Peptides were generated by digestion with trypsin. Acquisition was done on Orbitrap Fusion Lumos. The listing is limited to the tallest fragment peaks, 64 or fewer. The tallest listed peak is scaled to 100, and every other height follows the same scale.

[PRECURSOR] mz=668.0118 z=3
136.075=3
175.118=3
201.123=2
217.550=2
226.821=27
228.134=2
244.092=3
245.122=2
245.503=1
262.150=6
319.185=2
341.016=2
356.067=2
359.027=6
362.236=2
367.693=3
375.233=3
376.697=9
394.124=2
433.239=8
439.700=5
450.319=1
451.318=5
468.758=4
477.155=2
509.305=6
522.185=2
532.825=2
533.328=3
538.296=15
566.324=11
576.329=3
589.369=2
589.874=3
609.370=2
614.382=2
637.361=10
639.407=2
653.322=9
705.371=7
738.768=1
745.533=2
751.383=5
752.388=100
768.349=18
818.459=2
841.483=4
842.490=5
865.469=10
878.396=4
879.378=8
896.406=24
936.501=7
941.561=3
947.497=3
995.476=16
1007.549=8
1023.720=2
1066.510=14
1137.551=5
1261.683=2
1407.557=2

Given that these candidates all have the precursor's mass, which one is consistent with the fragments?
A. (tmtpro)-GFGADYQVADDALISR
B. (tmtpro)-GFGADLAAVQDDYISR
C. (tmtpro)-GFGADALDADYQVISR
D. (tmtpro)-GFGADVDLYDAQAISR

Candidate B. Series b and y, matched ions: 8 for A, 18 for B, 10 for C and 8 for D.

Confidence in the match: 99%
Matched peaks: 136.075: Y immonium | 175.118: y1 | 201.123: IS internal | 228.134: VQ internal | 244.092: QD internal | 245.122: y2-NH3 | 262.150: y2 | 362.236: b1 | 375.233: y3 | 394.124: DDY internal | 439.700: y7-H2O++ | 509.305: b2 | 522.185: QDDY internal | 538.296: y4 | 566.324: b3 | 609.370: a4 | 637.361: b4 | 653.322: y5 | 752.388: b5 | 768.349: y6 | 865.469: b6 | 878.396: y7-H2O | 879.378: y7-NH3 | 896.406: y7 | 936.501: b7 | 995.476: y8 | 1007.549: b8 | 1066.510: y9 | 1137.551: y10